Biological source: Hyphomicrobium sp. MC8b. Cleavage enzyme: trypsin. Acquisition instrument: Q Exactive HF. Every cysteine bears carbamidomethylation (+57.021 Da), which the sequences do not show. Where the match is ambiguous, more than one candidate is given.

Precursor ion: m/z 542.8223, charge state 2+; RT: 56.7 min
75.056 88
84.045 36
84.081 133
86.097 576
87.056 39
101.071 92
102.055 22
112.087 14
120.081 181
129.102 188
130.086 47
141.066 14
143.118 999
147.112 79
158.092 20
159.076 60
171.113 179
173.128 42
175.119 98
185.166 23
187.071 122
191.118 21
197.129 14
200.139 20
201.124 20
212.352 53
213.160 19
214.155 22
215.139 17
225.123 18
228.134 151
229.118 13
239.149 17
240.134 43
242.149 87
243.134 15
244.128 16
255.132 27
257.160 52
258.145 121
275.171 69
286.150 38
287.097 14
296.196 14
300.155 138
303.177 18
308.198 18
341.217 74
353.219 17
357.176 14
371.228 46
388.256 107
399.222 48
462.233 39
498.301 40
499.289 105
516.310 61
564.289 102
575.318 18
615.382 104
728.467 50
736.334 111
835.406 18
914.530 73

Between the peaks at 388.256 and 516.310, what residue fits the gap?
Delta = 128.054; match: glutamine (Q) (residue mass 128.059).

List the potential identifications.
GIGELVQLQK, high, 99%

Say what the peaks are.
y1 147.112; y2 275.171; y3 388.256; y4 516.310; y5 615.382; y5^2 308.198; y6 728.467; y8 914.530; b2 171.113; b3 228.134; b4 357.176; y1-18 129.102; y1-17 130.086; y2-18 257.160; y2-17 258.145; y3-17 371.228; y4-18 498.301; y4-17 499.289; a2 143.118; a3 200.139; internal GE-28 159.076; internal LV-28 185.166; internal GE 187.071; internal LV 213.160; internal QL-28 214.155; internal EL-28 215.139; internal EL-18 225.123; internal QL 242.149; internal EL 243.134; internal IGE 300.155; internal LVQ 341.217; internal GELV 399.222; Imm-E-18 84.045; Imm-K-17 84.081; Imm-L/I 86.097; Imm-Q 101.071; Imm-E 102.055
Likely interfering peptide: FAKDILTVGDNFQR, 3+, precursor 541.95. Ions: y1 175.119; y2 303.177; b4 462.233; y4 564.289; b5 575.318; y6 736.334; y7 835.406